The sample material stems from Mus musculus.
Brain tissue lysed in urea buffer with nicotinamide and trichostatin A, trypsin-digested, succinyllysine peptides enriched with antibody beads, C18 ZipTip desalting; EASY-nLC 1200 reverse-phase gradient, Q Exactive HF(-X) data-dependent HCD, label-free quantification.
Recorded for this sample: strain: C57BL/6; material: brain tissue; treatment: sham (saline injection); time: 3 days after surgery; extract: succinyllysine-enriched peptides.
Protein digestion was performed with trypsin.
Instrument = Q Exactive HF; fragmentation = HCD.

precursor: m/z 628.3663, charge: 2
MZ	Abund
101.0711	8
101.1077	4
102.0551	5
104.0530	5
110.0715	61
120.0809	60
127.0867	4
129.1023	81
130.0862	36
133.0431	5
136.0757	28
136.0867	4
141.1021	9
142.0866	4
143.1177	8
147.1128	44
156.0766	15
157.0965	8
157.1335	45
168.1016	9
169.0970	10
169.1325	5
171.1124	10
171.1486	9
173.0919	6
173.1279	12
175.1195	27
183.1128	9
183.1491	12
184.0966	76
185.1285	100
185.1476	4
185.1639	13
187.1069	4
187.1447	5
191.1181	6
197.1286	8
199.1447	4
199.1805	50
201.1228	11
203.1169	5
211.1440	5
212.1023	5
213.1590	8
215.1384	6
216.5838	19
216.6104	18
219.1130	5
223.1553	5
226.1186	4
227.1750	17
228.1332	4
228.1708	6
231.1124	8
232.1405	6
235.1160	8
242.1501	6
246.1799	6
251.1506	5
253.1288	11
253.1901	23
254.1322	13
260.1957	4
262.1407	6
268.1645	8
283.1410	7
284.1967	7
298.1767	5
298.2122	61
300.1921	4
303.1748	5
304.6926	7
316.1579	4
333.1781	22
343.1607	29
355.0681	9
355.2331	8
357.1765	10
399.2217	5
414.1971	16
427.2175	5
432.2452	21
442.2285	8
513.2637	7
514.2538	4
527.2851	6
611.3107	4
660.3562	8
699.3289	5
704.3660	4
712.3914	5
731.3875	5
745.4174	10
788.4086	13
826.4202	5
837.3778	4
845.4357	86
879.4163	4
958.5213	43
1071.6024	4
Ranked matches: {"LAILGGAK[Succinyl]VADK": "high"}
PTMs: succinylation on K8
Chemical formula: C56H98N14O18
Calculated monoisotopic mass: 1254.7184 Da
Intensity explained: 43%
Cleavages seen: 10 of 11
Source protein: Phosphoglycerate kinase 1 (Pgk1, P09411)
Taxon: Mus musculus
Peak labels: 101.1077 -> immonium K; 129.1023 -> y1-H2O; 130.0862 -> y1-NH3; 147.1128 -> y1; 157.1335 -> a2; 185.1285 -> b2; 228.1332 -> internal-LGG; 262.1407 -> y2; 284.1967 -> internal-ILG; 298.2122 -> b3; 333.1781 -> y3; 355.2331 -> internal-AILG; 357.1765 -> internal-GAK[Succinyl]; 399.2217 -> internal-AK[Succinyl]V; 414.1971 -> internal-GGAK[Succinyl]; 432.2452 -> y4; 514.2538 -> internal-K[Succinyl]VAD; 660.3562 -> y5; 731.3875 -> y6; 788.4086 -> y7; 845.4357 -> y8; 958.5213 -> y9; 1071.6024 -> y10